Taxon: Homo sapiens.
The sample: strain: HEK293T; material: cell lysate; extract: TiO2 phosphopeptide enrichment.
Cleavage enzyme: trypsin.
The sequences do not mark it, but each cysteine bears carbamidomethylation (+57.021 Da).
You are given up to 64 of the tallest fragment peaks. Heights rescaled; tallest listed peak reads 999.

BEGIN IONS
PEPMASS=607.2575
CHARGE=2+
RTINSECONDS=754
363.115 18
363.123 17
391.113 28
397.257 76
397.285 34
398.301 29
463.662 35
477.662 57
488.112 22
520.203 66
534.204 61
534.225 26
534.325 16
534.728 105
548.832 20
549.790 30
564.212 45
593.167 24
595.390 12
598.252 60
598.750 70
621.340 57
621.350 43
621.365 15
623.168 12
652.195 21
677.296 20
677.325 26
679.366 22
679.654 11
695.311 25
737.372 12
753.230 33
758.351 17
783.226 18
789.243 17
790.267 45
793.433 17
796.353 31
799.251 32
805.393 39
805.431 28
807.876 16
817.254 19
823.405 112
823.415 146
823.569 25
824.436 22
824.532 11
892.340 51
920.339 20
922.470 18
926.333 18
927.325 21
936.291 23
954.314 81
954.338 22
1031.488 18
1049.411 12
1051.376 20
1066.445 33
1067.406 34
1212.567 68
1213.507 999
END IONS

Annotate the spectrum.
363.115 (a2), 391.113 (b2), 397.257 (y3), 477.662 (b7(2+)), 534.204 (b8(2+)), 534.325 (y4), 593.167 (b4), 598.252 (prec-H2O(2+)), 598.750 (prec-NH3(2+)), 621.350 (y5), 799.251 (b6-H2O), 805.393 (y7-H2O), 817.254 (b6), 823.405 (y7), 936.291 (b7-H2O), 954.314 (b7), 1049.411 (y8-NH3), 1066.445 (y8), 1067.406 (b8), 1213.507 (prec)

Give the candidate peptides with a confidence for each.
FY[Phospho]SDSHHLK
Confidence: 0.99

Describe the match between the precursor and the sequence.
The theoretical value, m/z 607.2555, yields a relative error of +3.3 ppm.

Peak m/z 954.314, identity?
m/z 954.314 is identified as b7, representing the first 7 residues (FYSDSHH), charge 1+.